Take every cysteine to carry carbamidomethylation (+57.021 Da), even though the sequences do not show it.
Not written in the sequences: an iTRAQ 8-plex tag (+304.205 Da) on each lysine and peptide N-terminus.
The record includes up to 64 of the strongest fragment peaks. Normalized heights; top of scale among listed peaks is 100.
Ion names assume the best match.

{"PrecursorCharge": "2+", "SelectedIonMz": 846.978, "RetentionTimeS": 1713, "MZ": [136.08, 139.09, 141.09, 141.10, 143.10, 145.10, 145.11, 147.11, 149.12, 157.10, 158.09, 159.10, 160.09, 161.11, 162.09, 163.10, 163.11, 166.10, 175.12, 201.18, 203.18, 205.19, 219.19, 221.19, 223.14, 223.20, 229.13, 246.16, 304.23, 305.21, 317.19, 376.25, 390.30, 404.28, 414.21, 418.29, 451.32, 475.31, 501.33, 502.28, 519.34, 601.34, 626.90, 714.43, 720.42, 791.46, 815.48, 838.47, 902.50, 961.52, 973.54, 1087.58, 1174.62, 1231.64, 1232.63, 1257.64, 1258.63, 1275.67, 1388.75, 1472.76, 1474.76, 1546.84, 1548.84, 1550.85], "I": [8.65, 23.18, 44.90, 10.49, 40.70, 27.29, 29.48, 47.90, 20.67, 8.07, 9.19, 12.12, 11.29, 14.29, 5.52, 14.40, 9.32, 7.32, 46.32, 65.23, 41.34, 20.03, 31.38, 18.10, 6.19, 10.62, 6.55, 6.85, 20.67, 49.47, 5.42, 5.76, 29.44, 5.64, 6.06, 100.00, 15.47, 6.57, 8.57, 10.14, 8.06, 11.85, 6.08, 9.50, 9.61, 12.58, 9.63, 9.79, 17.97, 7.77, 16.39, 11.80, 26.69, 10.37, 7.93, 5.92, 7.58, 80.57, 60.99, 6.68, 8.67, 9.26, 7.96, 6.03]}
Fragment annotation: y1 175.12, y2 246.16, y3 317.19, y5 502.28, y6 601.34, y7 714.43, y8 815.48, y9 902.50, y10 973.54, y11 1087.58, y12 1174.62, y13 1275.67, b1 418.29, b2 519.34, b4 720.42, b5 791.46, y1-NH3 158.09, y2-NH3 229.13, y4-NH3 414.21, y13-H2O 1257.64, y13-NH3 1258.63, b2-H2O 501.33, b7-H2O 961.52, a1 390.30, parent-NH3^2+ 838.47
Assignment: ITSNASTIVANAAR
Conf.: secure
Mods: only the fixed ones | Chemical formula: C64[13C]7H125N22[15N]O24 | Explained intensity: 39% | Cleavages seen: 12 of 13 | From protein: Phycocyanin beta subunit (cpcB1, B0JHB5) | Residues: 44-57 | Taxon: Microcystis aeruginosa | Observed mass: 1691.941 Da

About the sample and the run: Sample source (organism): Microcystis aeruginosa. Sample details: strain: FACHB-905; material: cells; medium: BG-11 with varied phosphorus; time: 7 days; mixed conditions: phosphorus 5.4 mg/L (2 replicates), 0.054 mg/L (3 replicates), 0 mg/L (3 replicates); fraction: SCX fraction 8. Cleavage enzyme: trypsin. Recorded with HCD fragmentation (instrument: Q Exactive HF).